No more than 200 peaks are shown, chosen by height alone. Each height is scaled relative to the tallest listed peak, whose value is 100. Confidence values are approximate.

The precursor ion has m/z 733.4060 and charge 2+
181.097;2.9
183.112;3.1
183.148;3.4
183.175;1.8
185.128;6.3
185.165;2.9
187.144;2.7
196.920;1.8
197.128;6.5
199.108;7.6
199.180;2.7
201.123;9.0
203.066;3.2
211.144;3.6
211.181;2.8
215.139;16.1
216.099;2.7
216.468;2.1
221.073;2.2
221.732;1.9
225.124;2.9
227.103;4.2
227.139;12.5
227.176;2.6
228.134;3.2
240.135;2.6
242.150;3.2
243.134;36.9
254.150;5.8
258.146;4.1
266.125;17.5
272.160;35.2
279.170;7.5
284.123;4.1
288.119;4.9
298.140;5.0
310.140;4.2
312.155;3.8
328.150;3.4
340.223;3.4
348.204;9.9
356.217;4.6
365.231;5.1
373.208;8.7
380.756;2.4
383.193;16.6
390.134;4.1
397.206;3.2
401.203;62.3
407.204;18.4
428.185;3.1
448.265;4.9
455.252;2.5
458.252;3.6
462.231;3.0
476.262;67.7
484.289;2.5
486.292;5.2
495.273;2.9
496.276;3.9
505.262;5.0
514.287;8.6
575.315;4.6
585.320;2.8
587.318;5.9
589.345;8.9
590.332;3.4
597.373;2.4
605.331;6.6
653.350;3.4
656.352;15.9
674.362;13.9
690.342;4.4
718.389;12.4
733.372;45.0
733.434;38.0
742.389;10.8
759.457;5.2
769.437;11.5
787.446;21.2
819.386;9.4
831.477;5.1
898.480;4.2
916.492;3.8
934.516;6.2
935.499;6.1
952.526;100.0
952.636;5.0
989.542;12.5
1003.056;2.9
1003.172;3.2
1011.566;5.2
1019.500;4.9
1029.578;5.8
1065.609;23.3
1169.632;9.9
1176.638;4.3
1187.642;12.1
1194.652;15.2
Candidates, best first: {"SAIEIPLHQPTLF": 0.98}
Monoisotopic mass: 1464.7977 Da
Intensity explained: 60%
Cleavages seen: 7 of 12
Protein match: ATPase family gene 2 protein (AFG2, P32794)
Residues the ladder does not order: S1-I3, P6-L7, P10-T11, L12-F13
Peak identities:
internal-PT-H2O: 181.097
internal-IP-CO: 183.148
internal-AI: 185.128
internal-TL-CO: 187.144
internal-TL-H2O: 197.128
internal-PT: 199.108
internal-IP: 211.144
internal-TL: 215.139
internal-IE-H2O: 225.124
internal-IE: 243.134
b3-H2O: 254.150
internal-HQ: 266.125
b3: 272.160
y2: 279.170
internal-PLH: 348.204
internal-IEI: 356.217
a4: 373.208
b4-H2O: 383.193
b4: 401.203
internal-PLHQ: 476.262
a5: 486.292
b9 2+: 495.273
b5-H2O: 496.276
b5: 514.287
b11-H2O 2+: 585.320
y5-H2O: 587.318
y5: 605.331
internal-PLHQPT: 674.362
y6: 742.389
y8-H2O: 934.516
y8-NH3: 935.499
y8: 952.526
b9: 989.542
y9: 1065.609
b11-H2O: 1169.632
y10-H2O: 1176.638
b11: 1187.642
y10: 1194.652

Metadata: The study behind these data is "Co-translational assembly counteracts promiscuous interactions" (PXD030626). The sample was obtained from Saccharomyces cerevisiae. Experimental condition: material: affinity pull-down eluate. enzyme=trypsin. Measurements were performed with Orbitrap Fusion Lumos as the instrument. Fragments with a clear isotope pattern were recalculated as singly charged ions.